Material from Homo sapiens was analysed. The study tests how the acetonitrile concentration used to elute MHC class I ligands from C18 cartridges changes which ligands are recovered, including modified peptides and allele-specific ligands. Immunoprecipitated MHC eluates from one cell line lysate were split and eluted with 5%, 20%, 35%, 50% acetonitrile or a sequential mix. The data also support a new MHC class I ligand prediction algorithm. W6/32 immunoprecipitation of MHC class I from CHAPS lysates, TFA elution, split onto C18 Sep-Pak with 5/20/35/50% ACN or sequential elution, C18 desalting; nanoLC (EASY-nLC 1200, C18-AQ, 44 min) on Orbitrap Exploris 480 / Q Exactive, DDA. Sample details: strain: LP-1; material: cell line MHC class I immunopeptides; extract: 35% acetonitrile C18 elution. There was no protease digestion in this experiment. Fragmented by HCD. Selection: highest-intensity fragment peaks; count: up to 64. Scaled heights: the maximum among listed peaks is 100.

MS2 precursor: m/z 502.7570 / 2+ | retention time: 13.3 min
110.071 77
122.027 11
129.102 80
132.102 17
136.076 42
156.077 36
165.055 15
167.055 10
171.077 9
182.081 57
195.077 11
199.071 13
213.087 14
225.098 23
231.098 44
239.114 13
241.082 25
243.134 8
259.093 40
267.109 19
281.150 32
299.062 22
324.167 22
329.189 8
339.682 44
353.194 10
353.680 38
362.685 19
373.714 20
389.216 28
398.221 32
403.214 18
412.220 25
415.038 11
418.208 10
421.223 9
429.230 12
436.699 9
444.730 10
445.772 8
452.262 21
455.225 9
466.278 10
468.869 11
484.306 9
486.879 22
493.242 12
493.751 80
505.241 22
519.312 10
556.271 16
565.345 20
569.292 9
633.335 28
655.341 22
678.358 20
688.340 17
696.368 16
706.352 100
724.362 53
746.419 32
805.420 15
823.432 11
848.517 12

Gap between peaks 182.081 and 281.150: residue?
Peak-to-peak difference 99.069; matches valine (V), residue mass 99.068.

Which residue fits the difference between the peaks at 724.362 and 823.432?
Observed 99.070, residue mass 99.068, matched to valine (V).

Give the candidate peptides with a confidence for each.
EELKSHVY
Est. probability: 0.99

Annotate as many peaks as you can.
110.071 = immonium H | 136.076 = immonium Y | 182.081 = y(1) | 225.098 = int SH | 231.098 = a(2) | 241.082 = b(2)-18 | 243.134 = int EL | 259.093 = b(2) | 281.150 = y(2) | 324.167 = int SHV | 353.194 = int KSH | 353.680 = b(6)-18^2 | 362.685 = b(6)^2 | 373.714 = y(6)^2 | 403.214 = b(7)-18^2 | 412.220 = b(7)^2 | 418.208 = y(3) | 429.230 = y(7)-18^2 | 452.262 = int KSHV | 466.278 = int LKSH | 493.751 = precursor-18^2 | 505.241 = y(4) | 569.292 = b(5)-18 | 633.335 = y(5) | 696.368 = a(6) | 706.352 = b(6)-18 | 724.362 = b(6) | 746.419 = y(6) | 805.420 = b(7)-18 | 823.432 = b(7)

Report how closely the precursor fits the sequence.
m/z (calc) = 502.7560; error = +2.0 ppm.

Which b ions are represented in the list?
b2, b6 and b7.

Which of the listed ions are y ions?
y1, y2, y3, y4, y5 and y6.

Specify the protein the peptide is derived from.
Protein unc-13 homolog B (UNC13B, O14795), residues 454 to 461.